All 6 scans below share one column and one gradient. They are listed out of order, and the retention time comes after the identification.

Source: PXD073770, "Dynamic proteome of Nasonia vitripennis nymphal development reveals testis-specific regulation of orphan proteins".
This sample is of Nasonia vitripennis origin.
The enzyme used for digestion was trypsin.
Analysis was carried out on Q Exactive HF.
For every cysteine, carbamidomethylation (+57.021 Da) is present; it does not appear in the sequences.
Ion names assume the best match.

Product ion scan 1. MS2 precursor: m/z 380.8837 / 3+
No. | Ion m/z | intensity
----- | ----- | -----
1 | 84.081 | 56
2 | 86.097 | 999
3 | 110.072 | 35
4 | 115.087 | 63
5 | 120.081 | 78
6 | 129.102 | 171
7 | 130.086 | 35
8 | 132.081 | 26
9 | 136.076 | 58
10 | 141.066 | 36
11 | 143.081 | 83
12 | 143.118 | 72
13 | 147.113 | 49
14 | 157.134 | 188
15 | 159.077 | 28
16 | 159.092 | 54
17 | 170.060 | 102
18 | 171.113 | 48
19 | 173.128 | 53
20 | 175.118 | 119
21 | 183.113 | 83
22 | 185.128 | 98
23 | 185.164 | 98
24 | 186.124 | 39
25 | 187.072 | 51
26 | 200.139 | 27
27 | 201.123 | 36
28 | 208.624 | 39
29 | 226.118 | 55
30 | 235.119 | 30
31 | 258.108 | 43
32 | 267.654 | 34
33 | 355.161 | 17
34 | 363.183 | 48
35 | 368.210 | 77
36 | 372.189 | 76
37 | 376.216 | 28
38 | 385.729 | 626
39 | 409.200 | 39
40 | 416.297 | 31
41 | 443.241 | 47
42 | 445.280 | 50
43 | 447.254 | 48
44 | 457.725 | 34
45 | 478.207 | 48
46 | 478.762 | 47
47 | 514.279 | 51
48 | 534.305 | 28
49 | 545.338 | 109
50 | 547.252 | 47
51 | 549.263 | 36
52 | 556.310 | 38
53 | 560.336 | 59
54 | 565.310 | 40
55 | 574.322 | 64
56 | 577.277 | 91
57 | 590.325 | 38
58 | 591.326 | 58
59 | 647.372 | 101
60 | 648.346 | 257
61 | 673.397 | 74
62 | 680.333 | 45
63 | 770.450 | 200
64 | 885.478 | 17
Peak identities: 175.12 = y1, 416.30 = y3, 545.34 = y4, 673.40 = y5, 770.45 = y6, 385.73 = y6^2, 885.48 = y7, 443.24 = y7^2, 478.76 = y8^2, 514.28 = y9^2, 185.13 = b2, 200.14 = y3-17^2, 157.13 = a2, 115.09 = int. AA-28, 143.08 = int. AA, 159.08 = int. AD-28, 187.07 = int. AD, 226.12 = int. PQ, 258.11 = int. QE, 355.16 = int. PQE, 84.08 = K-17 immonium, 86.10 = L/I immonium
Likeliest peptide: LAADPQELKR - high
Probably co-isolated: ISIAAASK/2 at m/z 380.73, with 147.11 = y1, 201.12 = b2, 376.22 = y4, 447.25 = y5, 560.34 = y6, 647.37 = y7
tR = 24.0 min

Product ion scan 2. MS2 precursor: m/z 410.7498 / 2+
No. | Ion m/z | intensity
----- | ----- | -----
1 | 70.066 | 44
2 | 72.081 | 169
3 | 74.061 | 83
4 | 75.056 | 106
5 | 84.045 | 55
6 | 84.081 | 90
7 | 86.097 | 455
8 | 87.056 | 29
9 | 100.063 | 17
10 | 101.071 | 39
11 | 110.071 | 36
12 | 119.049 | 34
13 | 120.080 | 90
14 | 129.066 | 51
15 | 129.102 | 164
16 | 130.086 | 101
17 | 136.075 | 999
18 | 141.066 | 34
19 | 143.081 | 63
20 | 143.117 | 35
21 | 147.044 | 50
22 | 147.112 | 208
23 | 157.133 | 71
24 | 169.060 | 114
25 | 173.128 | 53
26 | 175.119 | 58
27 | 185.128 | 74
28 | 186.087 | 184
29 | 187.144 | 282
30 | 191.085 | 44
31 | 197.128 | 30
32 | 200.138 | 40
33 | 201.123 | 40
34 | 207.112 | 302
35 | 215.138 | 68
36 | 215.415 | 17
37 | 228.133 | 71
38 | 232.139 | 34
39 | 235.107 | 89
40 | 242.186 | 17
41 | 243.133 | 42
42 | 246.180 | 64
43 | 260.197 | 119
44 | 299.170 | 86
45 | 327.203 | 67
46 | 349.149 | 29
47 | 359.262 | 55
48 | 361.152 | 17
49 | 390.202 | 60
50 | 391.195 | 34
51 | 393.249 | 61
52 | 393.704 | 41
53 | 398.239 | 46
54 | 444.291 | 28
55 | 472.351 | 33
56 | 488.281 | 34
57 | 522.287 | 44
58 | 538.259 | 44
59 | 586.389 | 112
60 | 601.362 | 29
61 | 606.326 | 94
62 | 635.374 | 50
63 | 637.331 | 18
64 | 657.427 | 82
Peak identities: 147.11 = y1, 260.20 = y2, 359.26 = y3, 472.35 = y4, 586.39 = y5, 657.43 = y6, 235.11 = b2, 349.15 = b3, 129.10 = y1-18, 130.09 = y1-17, 242.19 = y2-18, 207.11 = a2, 186.09 = int. AN, 200.14 = int. NI-28, 228.13 = int. NI, 299.17 = int. ANI, 327.20 = int. NIV, 398.24 = int. ANIV, 72.08 = V immonium, 84.08 = K-17 immonium, 86.10 = L/I immonium, 87.06 = N immonium, 136.08 = Y immonium
Likeliest peptide: YANIVLK - high
tR = 39.1 min

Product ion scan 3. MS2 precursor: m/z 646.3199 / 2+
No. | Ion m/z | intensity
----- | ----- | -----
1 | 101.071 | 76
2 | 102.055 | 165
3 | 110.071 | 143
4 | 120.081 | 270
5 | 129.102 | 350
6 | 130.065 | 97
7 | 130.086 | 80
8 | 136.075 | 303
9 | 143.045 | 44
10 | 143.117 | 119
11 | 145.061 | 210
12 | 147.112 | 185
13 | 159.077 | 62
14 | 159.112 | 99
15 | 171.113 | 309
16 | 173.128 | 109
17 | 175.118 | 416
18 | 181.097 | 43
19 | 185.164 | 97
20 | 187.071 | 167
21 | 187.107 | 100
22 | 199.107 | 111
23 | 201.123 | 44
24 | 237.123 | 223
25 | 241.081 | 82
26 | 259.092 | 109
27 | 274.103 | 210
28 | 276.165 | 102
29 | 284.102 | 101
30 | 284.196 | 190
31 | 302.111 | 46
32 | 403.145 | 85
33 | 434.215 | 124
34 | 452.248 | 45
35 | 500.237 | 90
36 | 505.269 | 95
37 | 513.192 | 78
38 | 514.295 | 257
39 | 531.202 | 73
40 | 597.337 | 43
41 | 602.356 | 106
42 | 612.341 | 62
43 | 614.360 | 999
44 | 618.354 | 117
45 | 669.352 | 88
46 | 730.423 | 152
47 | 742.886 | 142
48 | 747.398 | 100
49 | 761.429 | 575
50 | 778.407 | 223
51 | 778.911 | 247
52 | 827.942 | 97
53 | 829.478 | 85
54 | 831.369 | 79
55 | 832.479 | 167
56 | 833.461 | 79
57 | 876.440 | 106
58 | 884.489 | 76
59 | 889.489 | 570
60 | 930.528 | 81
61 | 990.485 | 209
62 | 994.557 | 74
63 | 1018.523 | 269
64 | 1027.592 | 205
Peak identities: 175.12 = y1, 276.17 = y2, 614.36 = y5, 761.43 = y6, 889.49 = y8, 1018.52 = y9, 145.06 = b2, 274.10 = b3, 403.15 = b4, 531.20 = b6, 597.34 = y5-17, 513.19 = b6-18, 101.07 = Q immonium, 102.06 = E immonium, 120.08 = F immonium
Likeliest peptide: SGEEGAFPQLTR - high
tR = 49.9 min

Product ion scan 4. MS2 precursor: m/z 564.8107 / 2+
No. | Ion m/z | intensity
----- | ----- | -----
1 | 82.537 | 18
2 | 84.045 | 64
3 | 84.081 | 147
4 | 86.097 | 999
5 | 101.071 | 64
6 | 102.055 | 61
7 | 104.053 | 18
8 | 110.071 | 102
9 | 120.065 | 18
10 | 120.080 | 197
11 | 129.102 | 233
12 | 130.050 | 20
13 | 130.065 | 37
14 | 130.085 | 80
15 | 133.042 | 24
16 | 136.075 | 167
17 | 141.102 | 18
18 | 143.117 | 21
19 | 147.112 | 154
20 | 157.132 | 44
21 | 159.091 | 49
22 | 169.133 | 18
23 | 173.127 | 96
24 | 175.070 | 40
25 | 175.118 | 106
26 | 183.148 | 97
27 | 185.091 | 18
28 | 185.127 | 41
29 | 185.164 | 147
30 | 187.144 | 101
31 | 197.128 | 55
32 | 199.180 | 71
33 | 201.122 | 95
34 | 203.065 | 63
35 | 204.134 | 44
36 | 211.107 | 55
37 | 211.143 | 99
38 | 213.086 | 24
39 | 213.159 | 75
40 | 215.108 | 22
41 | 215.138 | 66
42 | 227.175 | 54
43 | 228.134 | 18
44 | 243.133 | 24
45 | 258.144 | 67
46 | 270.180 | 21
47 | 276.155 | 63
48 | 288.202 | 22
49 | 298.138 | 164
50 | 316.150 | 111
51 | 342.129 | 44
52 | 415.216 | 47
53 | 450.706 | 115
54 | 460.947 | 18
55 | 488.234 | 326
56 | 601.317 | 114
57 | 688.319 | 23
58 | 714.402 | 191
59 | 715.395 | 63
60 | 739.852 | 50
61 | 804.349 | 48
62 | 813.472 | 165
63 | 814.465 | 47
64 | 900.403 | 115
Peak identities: 147.11 = y1, 276.16 = y2, 488.23 = y4, 601.32 = y5, 714.40 = y6, 813.47 = y7, 203.07 = b2, 316.15 = b3, 415.22 = b4, 129.10 = y1-18, 130.09 = y1-17, 258.14 = y2-18, 298.14 = b3-18, 175.07 = a2, 173.13 = int. SI-28, 183.15 = int. LP-28, 185.09 = int. PD-28, 185.16 = int. IV-28, 199.18 = int. LL-28, 201.12 = int. SI, 211.14 = int. LP, 213.09 = int. PD, 213.16 = int. IV, 227.18 = int. LL, 342.13 = int. PDE, 84.05 = E-18 immonium, 84.08 = K-17 immonium, 86.10 = L/I immonium, 102.06 = E immonium
Likeliest peptide: DSIVLLPDEK - high
tR = 63.6 min

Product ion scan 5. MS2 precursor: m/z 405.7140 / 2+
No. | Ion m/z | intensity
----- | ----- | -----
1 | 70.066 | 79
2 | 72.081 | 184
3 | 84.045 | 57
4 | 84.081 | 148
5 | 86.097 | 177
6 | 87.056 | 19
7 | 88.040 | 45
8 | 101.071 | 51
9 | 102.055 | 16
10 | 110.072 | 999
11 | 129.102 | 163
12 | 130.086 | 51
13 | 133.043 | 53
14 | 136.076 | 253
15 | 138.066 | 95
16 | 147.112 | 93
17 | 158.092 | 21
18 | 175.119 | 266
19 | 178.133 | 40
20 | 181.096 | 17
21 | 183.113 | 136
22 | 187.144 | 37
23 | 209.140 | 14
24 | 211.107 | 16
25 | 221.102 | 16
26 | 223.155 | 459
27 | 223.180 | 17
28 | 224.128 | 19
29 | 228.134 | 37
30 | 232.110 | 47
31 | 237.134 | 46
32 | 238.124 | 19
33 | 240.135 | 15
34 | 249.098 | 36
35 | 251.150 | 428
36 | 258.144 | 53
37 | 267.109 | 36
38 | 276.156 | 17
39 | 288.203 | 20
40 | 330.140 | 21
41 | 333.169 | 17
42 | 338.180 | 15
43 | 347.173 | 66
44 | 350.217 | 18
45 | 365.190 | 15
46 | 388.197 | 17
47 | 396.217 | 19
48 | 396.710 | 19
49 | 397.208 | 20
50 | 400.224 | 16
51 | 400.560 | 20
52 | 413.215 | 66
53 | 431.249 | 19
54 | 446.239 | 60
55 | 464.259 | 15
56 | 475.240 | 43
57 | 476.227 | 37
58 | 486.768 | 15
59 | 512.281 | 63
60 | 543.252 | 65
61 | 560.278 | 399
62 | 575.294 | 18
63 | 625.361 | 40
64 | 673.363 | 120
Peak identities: 175.12 = y1, 347.17 = y3, 446.24 = y4, 560.28 = y5, 673.36 = y6, 251.15 = b2, 365.19 = b3, 464.26 = b4, 158.09 = y1-17, 330.14 = y3-17, 543.25 = y5-17, 223.16 = a2, 396.71 = precursor-18^2, 397.21 = precursor-17^2, 228.13 = int. LN, 72.08 = V immonium, 86.10 = L/I immonium, 87.06 = N immonium, 88.04 = D immonium, 110.07 = H immonium
Likeliest peptide: HLNVGDR - high
tR = 11.3 min

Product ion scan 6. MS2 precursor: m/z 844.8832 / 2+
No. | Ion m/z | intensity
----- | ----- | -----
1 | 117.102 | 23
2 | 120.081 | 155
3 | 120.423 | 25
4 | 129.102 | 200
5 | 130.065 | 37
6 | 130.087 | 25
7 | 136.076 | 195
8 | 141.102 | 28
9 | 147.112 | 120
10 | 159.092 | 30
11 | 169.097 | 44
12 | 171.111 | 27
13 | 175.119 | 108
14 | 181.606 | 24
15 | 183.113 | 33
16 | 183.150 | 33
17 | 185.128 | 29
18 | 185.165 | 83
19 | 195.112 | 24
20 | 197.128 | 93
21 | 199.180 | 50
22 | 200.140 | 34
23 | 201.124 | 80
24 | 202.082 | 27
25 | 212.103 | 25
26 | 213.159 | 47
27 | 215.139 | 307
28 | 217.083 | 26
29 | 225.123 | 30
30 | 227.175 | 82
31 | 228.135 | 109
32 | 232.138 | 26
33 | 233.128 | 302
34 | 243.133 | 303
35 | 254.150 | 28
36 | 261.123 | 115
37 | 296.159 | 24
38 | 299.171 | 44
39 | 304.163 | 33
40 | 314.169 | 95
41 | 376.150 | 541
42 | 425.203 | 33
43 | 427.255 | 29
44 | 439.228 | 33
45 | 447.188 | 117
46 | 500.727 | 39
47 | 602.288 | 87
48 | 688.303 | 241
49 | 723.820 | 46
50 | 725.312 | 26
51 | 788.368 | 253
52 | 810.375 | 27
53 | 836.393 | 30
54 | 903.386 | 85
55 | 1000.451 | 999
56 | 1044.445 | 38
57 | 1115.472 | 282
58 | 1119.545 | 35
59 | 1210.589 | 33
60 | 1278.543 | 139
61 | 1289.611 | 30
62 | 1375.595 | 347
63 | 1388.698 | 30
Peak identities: 175.12 = y1, 439.23 = y3, 602.29 = y4, 788.37 = y5, 903.39 = y6, 1000.45 = y7, 500.73 = y7^2, 1115.47 = y8, 1278.54 = y9, 1375.60 = y10, 688.30 = y10^2, 723.82 = y11^2, 243.13 = b2, 314.17 = b3, 225.12 = b2-18, 296.16 = b3-18, 215.14 = a2, 141.10 = int. AP-28, 169.10 = int. AP, 185.13 = int. LA, 233.13 = int. PY-28, 261.12 = int. PY, 376.15 = int. PYD, 447.19 = int. APYD, 136.08 = Y immonium, 159.09 = W immonium
Likeliest peptide: ELAPYDPDWYYTR - high
tR = 75.5 min